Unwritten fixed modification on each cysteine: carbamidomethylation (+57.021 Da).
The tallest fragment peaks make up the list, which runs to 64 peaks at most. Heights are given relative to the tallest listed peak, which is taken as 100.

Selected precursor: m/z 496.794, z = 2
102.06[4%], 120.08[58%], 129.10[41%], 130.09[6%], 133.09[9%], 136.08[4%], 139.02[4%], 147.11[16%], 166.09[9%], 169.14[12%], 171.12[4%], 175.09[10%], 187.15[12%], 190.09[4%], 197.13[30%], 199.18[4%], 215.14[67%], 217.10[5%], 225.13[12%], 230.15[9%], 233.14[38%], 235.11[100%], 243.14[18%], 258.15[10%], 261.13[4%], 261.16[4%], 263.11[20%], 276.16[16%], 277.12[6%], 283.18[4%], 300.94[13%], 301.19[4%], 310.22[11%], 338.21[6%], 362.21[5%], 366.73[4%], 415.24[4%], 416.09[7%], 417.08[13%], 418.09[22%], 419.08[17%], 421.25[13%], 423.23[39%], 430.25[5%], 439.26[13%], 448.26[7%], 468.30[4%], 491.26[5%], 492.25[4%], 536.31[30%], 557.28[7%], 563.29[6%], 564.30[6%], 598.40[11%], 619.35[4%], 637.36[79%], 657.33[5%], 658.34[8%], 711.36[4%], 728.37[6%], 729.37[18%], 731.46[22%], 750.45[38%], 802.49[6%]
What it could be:
* ELITLFEK (99%)
Bond coverage: 6 of 7
Source protein: Glycoside hydrolase family 1 protein (RAK27_07755, A0AAW9JTG2)
Species: Carnobacterium maltaromaticum
Precursor neutral mass: 991.573 Da
Residues the ladder does not order: E1-L2
Annotated peaks: 637.36 = y(5), 215.14 = a(2), 120.08 = imm. F, 129.10 = y(1)-H2O, 423.23 = y(3), 750.45 = y(6), 536.31 = y(4), 243.14 = b(2), 147.11 = y(1), 276.16 = y(2), 439.26 = b(4)-H2O, 225.13 = b(2)-H2O, 258.15 = y(2)-H2O, 277.12 = internal FE, 338.21 = b(3)-H2O, 130.09 = y(1)-NH3, 491.26 = internal TLFE, 362.21 = internal TLF, 366.73 = y(6)-H2O^2, 261.16 = internal LF, 619.35 = y(5)-H2O, 102.06 = a(1)

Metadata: The enzyme used for digestion was trypsin. Spectra from Q Exactive HF-X, fragmentation method HCD.